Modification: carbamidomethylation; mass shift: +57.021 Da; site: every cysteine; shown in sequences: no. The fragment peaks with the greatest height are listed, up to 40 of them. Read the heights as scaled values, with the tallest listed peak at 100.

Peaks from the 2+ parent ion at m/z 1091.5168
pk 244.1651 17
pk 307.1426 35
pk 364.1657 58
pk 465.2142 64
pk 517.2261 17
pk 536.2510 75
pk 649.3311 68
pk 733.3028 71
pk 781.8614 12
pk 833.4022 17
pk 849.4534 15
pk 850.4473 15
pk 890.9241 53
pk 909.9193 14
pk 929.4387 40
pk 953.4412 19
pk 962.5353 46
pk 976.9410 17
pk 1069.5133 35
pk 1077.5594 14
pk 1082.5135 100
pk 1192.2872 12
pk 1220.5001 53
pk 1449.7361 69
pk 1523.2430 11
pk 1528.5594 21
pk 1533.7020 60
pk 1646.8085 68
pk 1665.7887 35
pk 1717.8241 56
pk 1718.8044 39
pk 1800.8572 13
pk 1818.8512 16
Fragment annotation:
307.1426 → y2 +CK
364.1657 → y3 +G
465.2142 → y4 +T
536.2510 → y5 +A
649.3311 → y6 +L
849.4534 → y8 +SI
962.5353 → y9 +I
1077.5594 → y10 +D
1449.7361 → y13 +TRD
1665.7887 → y15 +TD
833.4022 → y15++
890.9241 → y16++ +D
976.9410 → y18++ +GD
517.2261 → b5
733.3028 → b7 +TD
1220.5001 → b11
1533.7020 → b14 +ISI
1646.8085 → b15 +L
1717.8241 → b16 +A
1818.8512 → b17 +T
1800.8572 → b17-H2O
929.4387 → b18-H2O++
1082.5135 → precursor-H2O++
Best match: TKGDDTDTRDDISILATGCK
Confidence in the match: 99%
Formula: C87H148N26O37S
Precursor error: -1.3 ppm
Share of listed intensity explained: 85%
Bonds covered: 12 of 19
Source protein: TP53-binding protein 1 (TP53BP1, Q12888)
Location: 586-605
Organism: Homo sapiens
Residues the ladder does not order: T1-K2, G3-D4, T6-D7, T8-D10, S13-I14, C19-K20

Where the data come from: Sample from Homo sapiens. Conditions of this sample: strain: U2OS; treatment: hydroxyurea; time: 2 h; extract: His10-SUMO-2 conjugate purification (denaturing). Digest: trypsin. For these spectra the fragmentation method was HCD.